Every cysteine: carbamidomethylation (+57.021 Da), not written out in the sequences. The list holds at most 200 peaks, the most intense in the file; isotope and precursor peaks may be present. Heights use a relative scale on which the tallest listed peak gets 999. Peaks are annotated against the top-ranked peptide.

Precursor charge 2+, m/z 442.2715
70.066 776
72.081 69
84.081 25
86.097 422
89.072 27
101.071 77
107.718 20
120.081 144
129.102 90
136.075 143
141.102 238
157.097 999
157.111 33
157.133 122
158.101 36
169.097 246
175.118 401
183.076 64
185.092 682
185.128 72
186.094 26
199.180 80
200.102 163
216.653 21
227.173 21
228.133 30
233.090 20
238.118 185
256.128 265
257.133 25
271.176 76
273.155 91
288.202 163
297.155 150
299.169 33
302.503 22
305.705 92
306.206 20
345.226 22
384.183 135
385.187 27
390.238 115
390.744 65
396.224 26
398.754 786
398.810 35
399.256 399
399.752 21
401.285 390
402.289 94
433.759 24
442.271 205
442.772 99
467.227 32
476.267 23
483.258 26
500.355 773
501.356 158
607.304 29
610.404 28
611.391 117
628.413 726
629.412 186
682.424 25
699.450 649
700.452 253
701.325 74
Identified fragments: [(175.118, "y1 +R"), (288.202, "y2 +I"), (401.285, "y3 +L"), (500.355, "y4 +V"), (628.413, "y5 +Q"), (699.450, "y6 +A"), (398.754, "y7++ +P"), (185.092, "b2 +SP"), (256.128, "b3 +A"), (384.183, "b4 +Q"), (483.258, "b5 +V"), (271.176, "y2-NH3"), (611.391, "y5-NH3"), (682.424, "y6-NH3"), (390.238, "y7-NH3++"), (238.118, "b3-H2O"), (157.097, "a2"), (228.133, "a3"), (433.759, "parent-NH3++"), (442.271, "parent++"), (141.102, "internal PA-CO"), (169.097, "internal PA"), (199.180, "internal LI-CO"), (200.102, "internal AQ"), (227.173, "internal LI"), (297.155, "internal PAQ"), (299.169, "internal AQV"), (396.224, "internal PAQV"), (70.066, "Imm-P"), (72.081, "Imm-V"), (86.097, "Imm-L/I"), (101.071, "Imm-Q"), (158.101, "a2 13C"), (186.094, "b2 13C"), (257.133, "b3 13C"), (385.187, "b4 13C"), (399.256, "y7++ 13C"), (402.289, "y3 13C"), (442.772, "parent++ 13C"), (501.356, "y4 13C"), (629.412, "y5 13C"), (700.452, "y6 13C")]
Assignment: SPAQVLIR
Chance of being right: 99%
Modifications: none | Chemical formula: C39H70N12O11 | Theoretical neutral mass: 882.5287 Da | Error: -0.3 ppm | Matched intensity: 89% | Bond coverage: 7 of 7 | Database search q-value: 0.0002 | Observed mass: 882.528 Da | Order not fixed by the main ion series: none

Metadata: Taxon: Nasonia vitripennis. The sample was digested using trypsin. The instrument used was Q Exactive HF.